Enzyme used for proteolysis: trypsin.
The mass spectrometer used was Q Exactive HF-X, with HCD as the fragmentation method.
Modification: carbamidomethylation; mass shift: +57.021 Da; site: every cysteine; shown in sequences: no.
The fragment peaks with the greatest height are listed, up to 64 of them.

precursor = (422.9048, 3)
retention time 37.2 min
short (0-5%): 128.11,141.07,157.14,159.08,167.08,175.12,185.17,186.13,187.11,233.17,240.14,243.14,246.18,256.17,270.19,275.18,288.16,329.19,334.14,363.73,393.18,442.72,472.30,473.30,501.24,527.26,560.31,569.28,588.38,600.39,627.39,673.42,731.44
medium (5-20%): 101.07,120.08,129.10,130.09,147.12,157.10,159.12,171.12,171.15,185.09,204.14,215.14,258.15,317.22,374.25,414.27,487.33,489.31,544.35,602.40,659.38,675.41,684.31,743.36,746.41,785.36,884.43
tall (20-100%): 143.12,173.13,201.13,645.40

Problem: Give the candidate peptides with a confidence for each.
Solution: LGLVVTDEQHR (confidence 0.99)

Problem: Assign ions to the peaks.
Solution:
mz,ion
101.07,imm(Q)
143.12,a2
171.12,b2
175.12,y1
334.14,y5-17(2+)
393.18,y6(2+)
442.72,y7(2+)
569.28,y4
684.31,y5
785.36,y6
884.43,y7
Another precursor seems to contribute: GLSVTIQK/2 at m/z 423.26, with y1 147.12, b3 258.15, y2 275.18, y4 489.31, y5 588.38, y6 675.41